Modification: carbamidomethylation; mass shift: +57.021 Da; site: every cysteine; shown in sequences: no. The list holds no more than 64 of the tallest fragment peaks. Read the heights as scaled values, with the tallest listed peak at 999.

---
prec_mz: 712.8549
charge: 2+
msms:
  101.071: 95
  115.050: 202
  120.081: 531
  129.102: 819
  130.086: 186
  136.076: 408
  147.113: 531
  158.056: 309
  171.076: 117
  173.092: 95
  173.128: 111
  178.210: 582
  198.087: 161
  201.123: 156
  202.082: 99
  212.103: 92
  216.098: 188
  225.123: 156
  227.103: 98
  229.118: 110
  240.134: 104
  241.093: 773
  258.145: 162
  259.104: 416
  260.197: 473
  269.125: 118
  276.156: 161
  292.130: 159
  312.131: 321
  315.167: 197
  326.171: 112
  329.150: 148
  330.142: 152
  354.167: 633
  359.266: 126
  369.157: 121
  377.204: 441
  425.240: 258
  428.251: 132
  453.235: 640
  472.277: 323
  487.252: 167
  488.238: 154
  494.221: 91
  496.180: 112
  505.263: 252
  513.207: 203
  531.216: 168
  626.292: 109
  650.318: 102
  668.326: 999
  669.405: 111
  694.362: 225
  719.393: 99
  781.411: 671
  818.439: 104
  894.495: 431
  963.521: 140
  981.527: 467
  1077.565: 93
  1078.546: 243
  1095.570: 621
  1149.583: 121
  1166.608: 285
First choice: (ac)-N(deam)TANSLIYQTEK (prob. 90%)
Mods: acetylation on the N-terminus and deamidation on N1; Molecular formula: C61H97N15O24; Theoretical neutral mass: 1423.6831 Da; Measured neutral mass: 1423.695 Da; Order taken from the database: N1-T2
Peak annotations: Imm-Q = 101.071; y1-H2O = 129.102; y1-NH3 = 130.086; Imm-Y = 136.076; y1 = 147.113; int(TA) = 173.092; int(SL-CO) = 173.128; int(SL) = 201.123; int(NS) = 202.082; y2-H2O = 258.145; y2 = 276.156; int(YQ) = 292.130; int(NSL) = 315.167; y3 = 377.204; int(NSLI) = 428.251; y4-H2O = 487.252; y4-NH3 = 488.238; y4 = 505.263; y5-H2O = 650.318; y5 = 668.326; y6 = 781.411; y7 = 894.495; y8-H2O = 963.521; y8 = 981.527; y9-H2O = 1077.565; y9-NH3 = 1078.546; y9 = 1095.570; y10 = 1166.608

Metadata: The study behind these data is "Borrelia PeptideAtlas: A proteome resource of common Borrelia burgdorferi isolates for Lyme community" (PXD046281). Biological source: Borreliella burgdorferi. Sample details: run type: fraction series; strain: B31-5A4; extract: total proteome, high pH reversed-phase fractionation; fraction: fraction 10.